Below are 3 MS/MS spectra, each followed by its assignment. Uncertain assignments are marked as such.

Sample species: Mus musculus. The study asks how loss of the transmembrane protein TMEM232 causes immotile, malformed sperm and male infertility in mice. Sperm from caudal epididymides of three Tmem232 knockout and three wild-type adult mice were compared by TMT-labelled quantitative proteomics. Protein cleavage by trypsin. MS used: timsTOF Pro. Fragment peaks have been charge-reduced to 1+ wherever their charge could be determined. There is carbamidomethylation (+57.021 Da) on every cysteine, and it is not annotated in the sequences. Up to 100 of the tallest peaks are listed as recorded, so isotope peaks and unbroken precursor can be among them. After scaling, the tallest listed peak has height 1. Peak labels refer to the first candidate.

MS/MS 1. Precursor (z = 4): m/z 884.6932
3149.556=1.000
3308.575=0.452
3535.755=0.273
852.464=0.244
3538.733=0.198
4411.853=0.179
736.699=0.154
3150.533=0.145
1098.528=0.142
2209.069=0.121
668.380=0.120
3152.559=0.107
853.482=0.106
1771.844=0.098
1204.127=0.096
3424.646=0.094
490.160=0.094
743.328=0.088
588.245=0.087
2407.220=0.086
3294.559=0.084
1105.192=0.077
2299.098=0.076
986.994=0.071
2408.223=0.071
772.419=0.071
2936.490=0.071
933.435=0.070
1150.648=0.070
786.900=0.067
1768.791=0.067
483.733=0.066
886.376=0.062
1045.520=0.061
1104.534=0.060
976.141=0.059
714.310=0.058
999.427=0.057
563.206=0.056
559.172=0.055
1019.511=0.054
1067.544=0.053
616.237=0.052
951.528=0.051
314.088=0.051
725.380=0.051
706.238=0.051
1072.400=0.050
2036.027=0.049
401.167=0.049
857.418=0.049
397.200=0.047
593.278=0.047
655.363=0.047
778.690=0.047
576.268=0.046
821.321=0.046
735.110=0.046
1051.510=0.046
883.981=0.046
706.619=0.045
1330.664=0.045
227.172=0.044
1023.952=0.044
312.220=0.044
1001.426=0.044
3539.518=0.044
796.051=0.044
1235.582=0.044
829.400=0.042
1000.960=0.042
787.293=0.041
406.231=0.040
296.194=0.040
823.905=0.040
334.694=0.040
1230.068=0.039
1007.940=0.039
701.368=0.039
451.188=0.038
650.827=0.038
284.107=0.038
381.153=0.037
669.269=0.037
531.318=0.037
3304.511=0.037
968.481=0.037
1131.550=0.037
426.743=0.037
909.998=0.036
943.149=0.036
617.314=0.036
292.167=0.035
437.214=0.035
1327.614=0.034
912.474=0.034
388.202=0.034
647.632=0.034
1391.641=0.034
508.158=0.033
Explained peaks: 531.318 y5 | 668.380 y6 | 334.694 y6++ | 852.464 y8 | 426.743 y8++ | 951.528 y9 | 1150.648 y11 | 2407.220 y21 | 1204.127 y21++ | 3149.556 y27 | 227.172 b2 | 714.310 b6 | 1001.426 b8 | 796.051 b19+++ | 3535.755 prec | 2408.223 y21 isotope
Putative IDs:
1. LLCPDN(deam)TWKPVTEYKECHLAQVPSHAVVSR [highly likely, 85%]
2. something unlisted [less likely, 15%]
Theoretical neutral mass: 3534.7388 Da
Mass error: +1.4 ppm
Share of listed intensity explained: 30%

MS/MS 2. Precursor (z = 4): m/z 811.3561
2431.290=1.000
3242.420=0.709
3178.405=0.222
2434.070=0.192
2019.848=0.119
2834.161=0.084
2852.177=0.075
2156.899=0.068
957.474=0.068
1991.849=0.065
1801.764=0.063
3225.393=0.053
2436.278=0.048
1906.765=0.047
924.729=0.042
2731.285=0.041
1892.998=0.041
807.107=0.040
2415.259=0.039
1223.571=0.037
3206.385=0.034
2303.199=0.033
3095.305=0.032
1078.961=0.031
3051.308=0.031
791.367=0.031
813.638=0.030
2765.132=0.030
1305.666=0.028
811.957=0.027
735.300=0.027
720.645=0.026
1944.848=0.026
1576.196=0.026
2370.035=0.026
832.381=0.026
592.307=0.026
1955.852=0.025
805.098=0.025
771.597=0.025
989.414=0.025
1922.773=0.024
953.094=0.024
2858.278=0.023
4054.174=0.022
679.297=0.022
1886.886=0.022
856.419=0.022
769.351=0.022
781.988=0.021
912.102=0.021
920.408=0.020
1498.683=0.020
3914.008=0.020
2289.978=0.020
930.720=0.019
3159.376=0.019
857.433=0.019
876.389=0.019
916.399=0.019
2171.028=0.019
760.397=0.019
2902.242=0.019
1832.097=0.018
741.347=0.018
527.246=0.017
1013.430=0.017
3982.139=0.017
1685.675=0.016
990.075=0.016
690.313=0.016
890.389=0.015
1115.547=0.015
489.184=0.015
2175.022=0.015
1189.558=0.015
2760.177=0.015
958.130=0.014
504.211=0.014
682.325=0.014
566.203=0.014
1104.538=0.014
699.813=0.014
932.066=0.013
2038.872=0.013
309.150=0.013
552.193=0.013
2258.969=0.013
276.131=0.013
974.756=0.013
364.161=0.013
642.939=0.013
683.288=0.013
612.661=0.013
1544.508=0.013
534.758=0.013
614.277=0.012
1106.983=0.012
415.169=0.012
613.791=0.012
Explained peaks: 592.307 y5 | 856.419 y7 | 957.474 y8 | 1223.571 y10 | 1922.773 y17 | 679.297 y18+++ | 832.381 y22+++ | 876.389 b7 | 1906.765 b17 | 2019.848 b18 | 2156.899 b19 | 1078.961 b19++ | 2765.132 b24 | 2852.177 b25 | 534.758 y9-H2O++ | 1801.764 y16-CH4SO | 1955.852 b18-CH4SO | 2834.161 b25-H2O | 1991.849 a18 | 807.107 prec-NH3++++ | 3242.420 prec
Putative IDs:
1. CPETLFQPSFIGM(ox)ESAGIHETTYNSIMK, carrying a calcium ion in place of two protons (+37.947 Da) at an undetermined site [less likely, 30%]
2. CPETLFQP(ox)SFIGMESAGIHETTYNSIMK plus a calcium ion in place of two protons (+37.947 Da), site not determined [less likely, 10%]
3. something unlisted [about even, 60%]
Too few site-determining ions to place the modification firmly.

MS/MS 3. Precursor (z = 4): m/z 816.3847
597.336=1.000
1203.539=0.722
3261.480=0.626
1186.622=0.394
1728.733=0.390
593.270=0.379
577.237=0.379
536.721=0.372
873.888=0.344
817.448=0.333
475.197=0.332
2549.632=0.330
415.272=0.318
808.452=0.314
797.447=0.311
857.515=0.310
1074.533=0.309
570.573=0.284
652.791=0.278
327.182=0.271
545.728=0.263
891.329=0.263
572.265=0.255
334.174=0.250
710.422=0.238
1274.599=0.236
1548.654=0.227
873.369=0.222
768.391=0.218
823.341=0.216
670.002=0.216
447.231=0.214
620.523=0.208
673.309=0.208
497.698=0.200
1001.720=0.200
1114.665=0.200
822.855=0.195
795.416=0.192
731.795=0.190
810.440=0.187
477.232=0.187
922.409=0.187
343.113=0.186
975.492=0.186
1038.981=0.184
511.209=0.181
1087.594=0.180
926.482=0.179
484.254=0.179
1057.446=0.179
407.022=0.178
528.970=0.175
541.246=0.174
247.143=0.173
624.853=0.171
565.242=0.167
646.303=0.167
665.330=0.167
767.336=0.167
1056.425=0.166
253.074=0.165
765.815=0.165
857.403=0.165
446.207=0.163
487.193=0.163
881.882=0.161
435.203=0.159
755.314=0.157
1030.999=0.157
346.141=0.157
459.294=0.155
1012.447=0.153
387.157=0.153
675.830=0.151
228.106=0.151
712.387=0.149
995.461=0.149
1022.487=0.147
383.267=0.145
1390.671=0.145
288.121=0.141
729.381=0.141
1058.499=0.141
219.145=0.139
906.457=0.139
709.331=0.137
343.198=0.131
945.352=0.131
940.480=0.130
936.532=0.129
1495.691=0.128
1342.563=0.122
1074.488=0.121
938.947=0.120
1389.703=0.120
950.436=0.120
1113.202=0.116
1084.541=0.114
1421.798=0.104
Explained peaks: none made
Putative IDs: no peptide assigned